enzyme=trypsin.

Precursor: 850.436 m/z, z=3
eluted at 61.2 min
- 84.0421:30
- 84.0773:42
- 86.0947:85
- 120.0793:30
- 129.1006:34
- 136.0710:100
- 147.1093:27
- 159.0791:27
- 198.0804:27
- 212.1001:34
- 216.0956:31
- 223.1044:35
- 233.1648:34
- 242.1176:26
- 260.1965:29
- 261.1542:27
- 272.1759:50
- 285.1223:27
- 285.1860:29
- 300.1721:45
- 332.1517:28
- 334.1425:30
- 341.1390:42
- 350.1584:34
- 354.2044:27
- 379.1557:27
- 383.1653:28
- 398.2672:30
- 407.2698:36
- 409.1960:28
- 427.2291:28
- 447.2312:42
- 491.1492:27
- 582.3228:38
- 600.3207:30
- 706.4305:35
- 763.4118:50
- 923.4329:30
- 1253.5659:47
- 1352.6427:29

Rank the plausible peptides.
1. KGVIDSYC[Carbamidomethyl]QSDVLNTYWLFLK (prob. 99%)

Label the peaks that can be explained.
84.04: Imm-Q-NH3
86.09: Imm-L/I
120.08: Imm-F
129.10: y1-H2O
147.11: y1
260.20: y2
285.19: b3
379.16: internal NTY
398.27: b4
407.27: y3
491.15: internal C[Carbamidomethyl]QSD
582.32: b6-H2O
600.32: b6
706.43: y5
763.41: b7
923.43: b8
1253.57: b11
1352.64: b12